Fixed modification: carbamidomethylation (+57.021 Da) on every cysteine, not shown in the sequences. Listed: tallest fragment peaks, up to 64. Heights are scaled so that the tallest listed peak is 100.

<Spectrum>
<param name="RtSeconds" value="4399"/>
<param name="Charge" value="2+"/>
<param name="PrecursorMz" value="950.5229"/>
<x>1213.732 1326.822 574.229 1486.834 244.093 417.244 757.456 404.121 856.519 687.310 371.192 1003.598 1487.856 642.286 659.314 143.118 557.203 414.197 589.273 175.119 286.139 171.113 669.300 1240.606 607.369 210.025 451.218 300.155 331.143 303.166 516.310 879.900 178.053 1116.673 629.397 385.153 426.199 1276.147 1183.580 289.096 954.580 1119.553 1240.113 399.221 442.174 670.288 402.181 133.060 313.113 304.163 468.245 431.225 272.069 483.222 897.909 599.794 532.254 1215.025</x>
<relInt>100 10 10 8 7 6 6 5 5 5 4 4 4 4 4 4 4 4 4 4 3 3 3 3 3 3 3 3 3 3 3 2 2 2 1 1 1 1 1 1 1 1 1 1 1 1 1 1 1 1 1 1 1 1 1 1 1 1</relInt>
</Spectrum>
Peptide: GIDQCIPLFVQLVLER - 0.99
Modifications: only the fixed ones
Formula: C86H142N22O24S
Theoretical neutral mass: 1899.0288 Da
Mass error: +1.3 ppm
Explained intensity: 77%
Backbone bonds with an ion: 14 of 15
From protein: Importin-8 (IPO8, O15397)
Location: 753-768
Organism: Homo sapiens
Observed mass: 1899.031 Da
Residues whose order the peaks leave open: G1-I2
Ions assigned: a2 143.12 | b2 171.11 | y1 175.12 | DQ internal 244.09 | b3 286.14 | QC internal 289.10 | y2 304.16 | QCI internal 402.18 | DQC internal 404.12 | b4 414.20 | y3 417.24 | y4 516.31 | b5-NH3 557.20 | b5 574.23 | y10²⁺ 607.37 | y5 629.40 | a6 659.31 | b6-H2O 669.30 | b6-NH3 670.29 | b6 687.31 | y6 757.46 | y7 856.52 | y8 1003.60 | y9 1116.67 | y10 1213.73 | y11 1326.82 | y12 1486.83

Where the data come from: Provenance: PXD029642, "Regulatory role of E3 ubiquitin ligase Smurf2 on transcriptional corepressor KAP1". Biological source: Homo sapiens. Recorded for this sample: strain: HEK293T; material: cells; genotype: FLAG-KAP1 overexpression. The sample was digested using trypsin. The spectra come from Q Exactive, and fragmentation was by HCD.